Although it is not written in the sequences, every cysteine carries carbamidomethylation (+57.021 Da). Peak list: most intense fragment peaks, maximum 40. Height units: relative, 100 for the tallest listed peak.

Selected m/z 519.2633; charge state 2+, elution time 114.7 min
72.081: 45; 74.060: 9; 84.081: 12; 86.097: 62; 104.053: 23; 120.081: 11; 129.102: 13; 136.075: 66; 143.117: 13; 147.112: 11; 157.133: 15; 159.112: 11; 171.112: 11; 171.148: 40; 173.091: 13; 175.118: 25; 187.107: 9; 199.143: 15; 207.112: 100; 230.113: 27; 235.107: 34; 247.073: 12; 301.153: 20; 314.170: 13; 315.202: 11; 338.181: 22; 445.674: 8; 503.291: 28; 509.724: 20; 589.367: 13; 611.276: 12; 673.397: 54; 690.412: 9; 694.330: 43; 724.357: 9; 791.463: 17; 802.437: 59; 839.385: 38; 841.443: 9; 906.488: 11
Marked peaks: 175.12 -> y1, 589.37 -> y5, 690.41 -> y6, 791.46 -> y7, 906.49 -> y8, 247.07 -> b2, 74.06 -> imm. T, 86.10 -> imm. L/I, 104.05 -> imm. M
Best candidate: MDTTTLISR (prob. 90%)
Theoretical neutral mass: 1036.5223 Da | Precursor error: -9.9 ppm | Cleavages seen: 5 of 8

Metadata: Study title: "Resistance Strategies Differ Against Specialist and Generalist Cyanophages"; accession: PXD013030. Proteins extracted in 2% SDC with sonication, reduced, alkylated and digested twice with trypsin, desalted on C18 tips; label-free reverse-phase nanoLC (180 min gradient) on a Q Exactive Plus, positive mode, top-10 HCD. Conditions of this sample: organism: Synechococcus; treatment: cyanophage infection. Digestion of the proteins employed trypsin. How were the ions fragmented? By HCD.